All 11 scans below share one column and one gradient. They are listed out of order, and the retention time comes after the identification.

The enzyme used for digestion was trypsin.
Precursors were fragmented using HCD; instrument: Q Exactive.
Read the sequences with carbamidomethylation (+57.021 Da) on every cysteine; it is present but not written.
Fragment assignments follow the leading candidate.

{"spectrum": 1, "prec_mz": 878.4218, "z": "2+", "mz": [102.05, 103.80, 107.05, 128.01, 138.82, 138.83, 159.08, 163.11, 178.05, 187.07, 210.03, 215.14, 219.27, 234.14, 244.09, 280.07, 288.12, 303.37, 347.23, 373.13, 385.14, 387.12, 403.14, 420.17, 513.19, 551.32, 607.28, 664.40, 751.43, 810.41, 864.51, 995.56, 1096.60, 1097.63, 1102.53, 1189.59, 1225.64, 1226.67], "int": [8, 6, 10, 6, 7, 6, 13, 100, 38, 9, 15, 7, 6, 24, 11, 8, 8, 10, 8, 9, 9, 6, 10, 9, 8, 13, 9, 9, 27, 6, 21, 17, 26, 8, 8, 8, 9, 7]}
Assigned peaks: imm(E) = 102.05; b2 = 159.08; y2 = 234.14; b3 = 288.12; y3 = 347.23; internal EDQ = 373.13; b4-H2O = 385.14; b4 = 403.14; b5-H2O = 513.19; y5 = 551.32; y6 = 664.40; y7 = 751.43; y8 = 864.51; y9 = 995.56; y10 = 1096.60; y11 = 1225.64
Putative peptide: TGEDQETMLSLGFISK (90%)
Eluted at 57.4 min

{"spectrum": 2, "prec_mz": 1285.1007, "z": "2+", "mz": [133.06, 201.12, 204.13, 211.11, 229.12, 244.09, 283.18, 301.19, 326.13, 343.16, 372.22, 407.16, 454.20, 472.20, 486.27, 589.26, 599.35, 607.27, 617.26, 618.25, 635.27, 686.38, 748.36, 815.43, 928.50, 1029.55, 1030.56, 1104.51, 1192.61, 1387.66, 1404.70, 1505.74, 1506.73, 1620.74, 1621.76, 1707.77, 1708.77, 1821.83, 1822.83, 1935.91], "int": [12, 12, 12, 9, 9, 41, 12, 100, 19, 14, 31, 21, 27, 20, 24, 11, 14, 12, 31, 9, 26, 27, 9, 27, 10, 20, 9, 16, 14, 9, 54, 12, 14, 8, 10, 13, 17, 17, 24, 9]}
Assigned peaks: a2 = 201.12; y2 = 204.13; b2-H2O = 211.11; b2 = 229.12; internal DQ = 244.09; y3-H2O = 283.18; y3 = 301.19; b3-H2O = 326.13; internal VDQ = 343.16; y4 = 372.22; internal DQY = 407.16; b4-H2O = 454.20; b4 = 472.20; y5 = 486.27; y6 = 599.35; a5 = 607.27; b5-H2O = 617.26; b5-NH3 = 618.25; b5 = 635.27; y7 = 686.38; b6 = 748.36; y8 = 815.43; y9 = 928.50; y10 = 1029.55; y20-H2O^2+ = 1104.51; y11 = 1192.61; y13-NH3 = 1387.66; y13 = 1404.70; y14 = 1505.74; y14 M+1 = 1506.73; y17 = 1821.83; y17 M+1 = 1822.83
Putative peptide: EVDQYLNSDTPDYTIESLNAPGK (99%)
Eluted at 53.0 min

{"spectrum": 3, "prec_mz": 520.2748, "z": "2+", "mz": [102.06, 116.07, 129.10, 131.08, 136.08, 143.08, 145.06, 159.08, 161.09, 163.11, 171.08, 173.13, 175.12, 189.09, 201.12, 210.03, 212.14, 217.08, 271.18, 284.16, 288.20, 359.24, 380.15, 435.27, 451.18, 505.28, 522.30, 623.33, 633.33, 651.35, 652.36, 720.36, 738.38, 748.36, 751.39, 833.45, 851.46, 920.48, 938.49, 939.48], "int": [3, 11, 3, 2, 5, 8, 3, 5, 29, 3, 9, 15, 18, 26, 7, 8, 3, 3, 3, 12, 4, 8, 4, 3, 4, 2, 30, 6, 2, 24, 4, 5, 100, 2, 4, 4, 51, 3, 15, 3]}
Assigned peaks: imm(E) = 102.06; imm(Y) = 136.08; a2 = 161.09; b2-H2O = 171.08; internal SL-CO = 173.13; y1 = 175.12; b2 = 189.09; internal SL = 201.12; internal SE = 217.08; y2-NH3 = 271.18; b3-H2O = 284.16; y2 = 288.20; y3 = 359.24; internal SEY = 380.15; internal SEYA = 451.18; y4-NH3 = 505.28; y4 = 522.30; y5-H2O = 633.33; y5 = 651.35; y6-H2O = 720.36; y6 = 738.38; y7-H2O = 833.45; y7 = 851.46; y8-H2O = 920.48; y8 = 938.49
Putative peptide: TSLSEYAIR (99%)
Eluted at 40.3 min

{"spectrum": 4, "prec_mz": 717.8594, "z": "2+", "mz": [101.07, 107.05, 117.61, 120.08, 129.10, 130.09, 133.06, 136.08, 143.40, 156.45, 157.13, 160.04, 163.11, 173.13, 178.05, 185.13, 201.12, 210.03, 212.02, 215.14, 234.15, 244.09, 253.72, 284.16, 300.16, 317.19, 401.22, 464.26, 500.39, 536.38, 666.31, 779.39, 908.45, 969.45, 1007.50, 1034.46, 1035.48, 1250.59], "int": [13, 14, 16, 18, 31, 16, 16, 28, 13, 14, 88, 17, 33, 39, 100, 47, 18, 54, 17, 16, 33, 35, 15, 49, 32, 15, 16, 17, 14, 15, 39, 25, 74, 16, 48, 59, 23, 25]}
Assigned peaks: imm(Q) = 101.07; y1-H2O = 129.10; y1-NH3 = 130.09; a2 = 157.13; b2 = 185.13; y2 = 234.15; b3 = 300.16; y4 = 464.26; y6 = 666.31; y7 = 779.39; y8 = 908.45; y9 = 1007.50; y11 = 1250.59
Putative peptide: ALDQVELSDMVSK (99%)
Eluted at 48.4 min

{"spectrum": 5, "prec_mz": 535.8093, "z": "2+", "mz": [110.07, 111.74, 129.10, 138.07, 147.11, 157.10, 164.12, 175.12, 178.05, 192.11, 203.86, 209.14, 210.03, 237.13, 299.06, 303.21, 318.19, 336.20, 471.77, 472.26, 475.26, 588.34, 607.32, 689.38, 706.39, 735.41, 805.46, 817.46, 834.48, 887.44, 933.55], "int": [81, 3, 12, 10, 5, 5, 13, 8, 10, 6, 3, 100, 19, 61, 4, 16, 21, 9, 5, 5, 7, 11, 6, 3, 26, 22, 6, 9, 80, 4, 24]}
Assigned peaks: imm(H) = 110.07; y1-H2O = 129.10; y1 = 147.11; a2 = 209.14; b2 = 237.13; y2 = 303.21; b3-H2O = 318.19; b3 = 336.20; y4 = 475.26; y5 = 588.34; y6 = 735.41; y7-NH3 = 817.46; y7 = 834.48; y8 = 933.55
Putative peptide: HVVFIGDRK (99%)
Eluted at 29.7 min

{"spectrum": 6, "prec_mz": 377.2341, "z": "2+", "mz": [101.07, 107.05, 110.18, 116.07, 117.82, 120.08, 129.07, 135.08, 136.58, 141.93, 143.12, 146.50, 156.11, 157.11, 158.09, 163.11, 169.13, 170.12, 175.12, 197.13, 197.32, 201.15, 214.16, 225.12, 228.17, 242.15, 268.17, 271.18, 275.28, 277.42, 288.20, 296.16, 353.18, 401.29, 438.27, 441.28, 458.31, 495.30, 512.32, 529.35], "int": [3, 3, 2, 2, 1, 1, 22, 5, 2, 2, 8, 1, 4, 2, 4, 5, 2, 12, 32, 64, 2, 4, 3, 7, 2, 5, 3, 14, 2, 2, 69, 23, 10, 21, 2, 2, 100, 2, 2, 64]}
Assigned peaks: imm(Q) = 101.07; internal AG = 129.07; y1-H2O = 157.11; y1-NH3 = 158.09; y1 = 175.12; a2 = 197.13; b2 = 225.12; internal IAG = 242.15; a3 = 268.17; y2-NH3 = 271.18; y2 = 288.20; b3 = 296.16; b4 = 353.18; y3 = 401.29; y4-NH3 = 441.28; y4 = 458.31; y5-NH3 = 512.32; y5 = 529.35
Putative peptide: (pyro)-QIAGILR (99%)
Eluted at 55.8 min

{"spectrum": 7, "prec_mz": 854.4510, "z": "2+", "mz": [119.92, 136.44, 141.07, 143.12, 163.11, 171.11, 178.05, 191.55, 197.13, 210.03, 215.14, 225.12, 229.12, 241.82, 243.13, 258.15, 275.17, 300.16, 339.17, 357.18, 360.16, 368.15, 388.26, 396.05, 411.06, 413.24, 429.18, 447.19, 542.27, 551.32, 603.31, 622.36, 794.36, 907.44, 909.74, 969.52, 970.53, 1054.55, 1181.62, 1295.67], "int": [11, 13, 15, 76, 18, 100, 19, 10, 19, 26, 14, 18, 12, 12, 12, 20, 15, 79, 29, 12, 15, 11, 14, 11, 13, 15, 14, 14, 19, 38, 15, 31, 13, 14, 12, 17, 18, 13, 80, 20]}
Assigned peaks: a2 = 143.12; b2 = 171.11; internal EL-CO = 215.14; internal EL-H2O = 225.12; internal VE = 229.12; internal EL = 243.13; y2-NH3 = 258.15; y2 = 275.17; b3 = 300.16; internal ELN-H2O = 339.17; internal ELN = 357.18; y3 = 388.26; b4 = 413.24; internal PDFS = 447.19; y4 = 551.32; y5 = 622.36; y10 = 1181.62; y11 = 1295.67
Putative peptide: AVELNPDFSIAYIQK (99%)
Eluted at 55.4 min

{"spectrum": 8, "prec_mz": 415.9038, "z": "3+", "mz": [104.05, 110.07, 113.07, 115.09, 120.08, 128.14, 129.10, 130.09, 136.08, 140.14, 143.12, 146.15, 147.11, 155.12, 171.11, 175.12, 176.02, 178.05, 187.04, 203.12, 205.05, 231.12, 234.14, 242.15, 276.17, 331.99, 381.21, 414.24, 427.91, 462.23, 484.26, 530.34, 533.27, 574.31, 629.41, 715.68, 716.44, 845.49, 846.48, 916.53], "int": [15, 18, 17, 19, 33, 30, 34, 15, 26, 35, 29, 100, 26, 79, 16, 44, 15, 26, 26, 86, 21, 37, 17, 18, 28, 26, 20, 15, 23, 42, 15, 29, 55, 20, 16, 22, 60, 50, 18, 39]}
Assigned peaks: imm(M) = 104.05; y1 = 175.12; a2 = 203.12; b2 = 231.12; y7-H2O^2+ = 414.24; y4 = 530.34; y5 = 629.41; y6 = 716.44; y7 = 845.49; y8 = 916.53
Putative peptide: VMVAESVNIKR (99%)
Eluted at 34.8 min

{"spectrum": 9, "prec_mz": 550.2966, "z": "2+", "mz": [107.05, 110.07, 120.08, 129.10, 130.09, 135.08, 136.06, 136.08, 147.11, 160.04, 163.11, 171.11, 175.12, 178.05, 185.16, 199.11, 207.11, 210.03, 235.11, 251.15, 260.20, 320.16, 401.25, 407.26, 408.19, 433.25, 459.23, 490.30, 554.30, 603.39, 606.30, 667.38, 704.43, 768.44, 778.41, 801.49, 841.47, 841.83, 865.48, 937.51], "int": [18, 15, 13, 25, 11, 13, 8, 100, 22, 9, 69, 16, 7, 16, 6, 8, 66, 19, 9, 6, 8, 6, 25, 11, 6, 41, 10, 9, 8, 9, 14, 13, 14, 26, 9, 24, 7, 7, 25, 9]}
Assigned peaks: imm(F) = 120.08; y1-H2O = 129.10; y1-NH3 = 130.09; imm(Y) = 136.08; y1 = 147.11; internal PT-CO = 171.11; internal PT = 199.11; a2 = 207.11; b2 = 235.11; y2 = 260.20; y7-CH4SO^2+ = 401.25; y3 = 407.26; internal IM(ox)F = 408.19; y7^2+ = 433.25; internal PTIM(ox) = 459.23; y4-CH4SO = 490.30; y4 = 554.30; y5-CH4SO = 603.39; internal PTIM(ox)F = 606.30; y5 = 667.38; y6 = 768.44; y7-CH4SO = 801.49; y7 = 865.48
Putative peptide: AYPTIM(ox)FIK (99%)
Eluted at 48.6 min

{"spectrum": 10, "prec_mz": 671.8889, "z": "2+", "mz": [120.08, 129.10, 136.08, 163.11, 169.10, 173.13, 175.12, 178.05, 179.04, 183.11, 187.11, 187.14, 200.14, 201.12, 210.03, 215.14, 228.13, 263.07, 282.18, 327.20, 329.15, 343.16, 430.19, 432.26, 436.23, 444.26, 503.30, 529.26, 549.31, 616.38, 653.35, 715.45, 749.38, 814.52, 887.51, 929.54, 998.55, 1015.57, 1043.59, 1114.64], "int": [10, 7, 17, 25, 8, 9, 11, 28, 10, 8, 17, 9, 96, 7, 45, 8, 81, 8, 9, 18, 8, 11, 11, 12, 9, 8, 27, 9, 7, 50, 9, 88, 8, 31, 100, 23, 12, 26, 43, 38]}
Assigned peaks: b2-H2O = 169.10; y1 = 175.12; b2 = 187.11; b3-H2O = 282.18; internal NDV = 329.15; internal LND = 343.16; internal SLND = 430.19; y4 = 432.26; y5 = 503.30; b5 = 529.26; y6 = 616.38; y7 = 715.45; y8 = 814.52; y9 = 929.54; b10 = 998.55; y10 = 1043.59
Putative peptide: VSLNDVVIASAVR (99%)
Eluted at 51.9 min

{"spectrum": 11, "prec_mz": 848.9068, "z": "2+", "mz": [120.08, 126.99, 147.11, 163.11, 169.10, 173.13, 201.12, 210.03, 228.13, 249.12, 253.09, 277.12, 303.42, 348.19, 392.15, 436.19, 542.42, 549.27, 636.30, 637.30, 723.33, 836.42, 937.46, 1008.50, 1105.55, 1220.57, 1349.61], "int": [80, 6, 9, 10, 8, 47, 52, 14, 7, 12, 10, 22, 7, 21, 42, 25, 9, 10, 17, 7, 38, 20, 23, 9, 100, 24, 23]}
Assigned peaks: imm(F) = 120.08; y1 = 147.11; internal PA = 169.10; a2 = 173.13; b2 = 201.12; internal FE-CO = 249.12; internal FE = 277.12; b3 = 348.19; internal FED = 392.15; y3 = 436.19; y4 = 549.27; y5 = 636.30; y6 = 723.33; y7 = 836.42; y8 = 937.46; y9 = 1008.50; y10 = 1105.55; y11 = 1220.57; y12 = 1349.61
Putative peptide: SLFEDPATLSSICEK (99%)
Eluted at 52.7 min